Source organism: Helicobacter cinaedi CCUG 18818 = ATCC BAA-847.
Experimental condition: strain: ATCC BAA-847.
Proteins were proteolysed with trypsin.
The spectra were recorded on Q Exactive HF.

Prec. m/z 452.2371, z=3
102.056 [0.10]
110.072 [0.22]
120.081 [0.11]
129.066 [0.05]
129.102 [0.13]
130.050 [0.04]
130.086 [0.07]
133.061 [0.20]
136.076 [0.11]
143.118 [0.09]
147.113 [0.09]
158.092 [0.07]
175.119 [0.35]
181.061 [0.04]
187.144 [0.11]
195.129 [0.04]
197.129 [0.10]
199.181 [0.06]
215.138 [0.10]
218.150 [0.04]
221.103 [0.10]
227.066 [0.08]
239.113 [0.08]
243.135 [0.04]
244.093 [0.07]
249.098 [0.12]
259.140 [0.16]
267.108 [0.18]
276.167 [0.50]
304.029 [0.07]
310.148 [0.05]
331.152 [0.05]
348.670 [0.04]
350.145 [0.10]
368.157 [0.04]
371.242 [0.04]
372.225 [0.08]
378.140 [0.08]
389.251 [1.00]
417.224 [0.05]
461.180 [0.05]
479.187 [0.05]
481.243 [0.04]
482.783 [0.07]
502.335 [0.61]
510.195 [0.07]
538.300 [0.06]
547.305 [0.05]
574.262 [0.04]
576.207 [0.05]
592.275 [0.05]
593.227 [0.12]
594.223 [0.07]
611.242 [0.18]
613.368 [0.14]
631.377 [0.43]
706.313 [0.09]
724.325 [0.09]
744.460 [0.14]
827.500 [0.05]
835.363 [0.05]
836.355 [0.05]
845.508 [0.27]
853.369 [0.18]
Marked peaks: y1 at 175.119 | y2 at 276.167 | y3 at 389.251 | y3^2 at 195.129 | y4 at 502.335 | y5 at 631.377 | y6 at 744.460 | y7 at 845.508 | b2 at 244.093 | b4 at 510.195 | b5 at 611.242 | b6 at 724.325 | b7 at 853.369 | y1-NH3 at 158.092 | y2-NH3 at 259.140 | y3-H2O at 371.242 | y3-NH3 at 372.225 | y5-H2O at 613.368 | y7-H2O at 827.500 | y8-H2O^2 at 482.783 | y9-H2O^2 at 547.305 | b2-NH3 at 227.066 | b5-H2O at 593.227 | b6-H2O at 706.313 | b7-H2O at 835.363 | int TL-CO at 187.144 | int TL-H2O at 197.129 | int TL at 215.138 | int HT-H2O at 221.103 | int HT at 239.113 | int LE at 243.135 | int EH-H2O at 249.098 | int EH at 267.108 | int EHT-H2O at 350.145 | int EHT at 368.157 | int EHTL at 481.243 | E immonium at 102.056 | H immonium at 110.072
Likeliest peptide: DQEHTLEILTR (confidence 0.99)
Modified residues: none | Chemical formula: C57H95N17O21 | Monoisotopic mass: 1353.6888 Da | Share of listed intensity explained: 78% | Bonds covered: 8 of 10 | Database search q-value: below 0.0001 | Organism: Helicobacter cinaedi